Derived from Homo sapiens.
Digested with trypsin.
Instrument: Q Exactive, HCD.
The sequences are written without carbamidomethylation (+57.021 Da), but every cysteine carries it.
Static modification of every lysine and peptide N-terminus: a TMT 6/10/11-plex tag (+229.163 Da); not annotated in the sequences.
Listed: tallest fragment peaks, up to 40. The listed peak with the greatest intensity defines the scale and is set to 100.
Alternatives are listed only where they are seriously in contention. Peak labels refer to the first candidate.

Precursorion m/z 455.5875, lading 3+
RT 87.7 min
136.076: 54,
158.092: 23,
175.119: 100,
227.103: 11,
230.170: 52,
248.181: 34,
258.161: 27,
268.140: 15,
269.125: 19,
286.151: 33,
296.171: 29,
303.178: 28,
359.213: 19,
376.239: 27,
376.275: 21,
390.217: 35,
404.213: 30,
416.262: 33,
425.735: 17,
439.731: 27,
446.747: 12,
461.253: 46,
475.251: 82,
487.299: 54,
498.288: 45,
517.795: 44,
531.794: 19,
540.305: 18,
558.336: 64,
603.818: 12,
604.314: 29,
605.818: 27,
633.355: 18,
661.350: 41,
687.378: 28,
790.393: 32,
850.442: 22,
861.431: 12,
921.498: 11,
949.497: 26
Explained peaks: 175.119 is y1+ +R | 303.178 is y2+ +Q | 416.262 is y3+ +I | 487.299 is y4+ +A | 558.336 is y5+ +A | 687.378 is y6+ +E | 850.442 is y7+ +Y | 359.213 is b1+ +E | 258.161 is b2++ +R | 404.213 is b4++ +YE | 439.731 is b5++ +A | 949.497 is b6+ +A | 475.251 is b6++ | 531.794 is b7++ +I | 158.092 is y1-NH3+ | 286.151 is y2-NH3+ | 498.288 is b2-NH3+ | 661.350 is b3-NH3+ | 790.393 is b4-NH3+ | 861.431 is b5-NH3+ | 921.498 is a6+ | 136.076 is imm Y | 230.170 is intact tag
Peptide call: ERYEAAIQR (99%)
Elemental formula: C56[13C]4H98N17[15N]O18
Intensity explained: 68%
Cleavages seen: 8 of 8
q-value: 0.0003
Precursor neutral mass: 1363.741 Da
Order taken from the database: none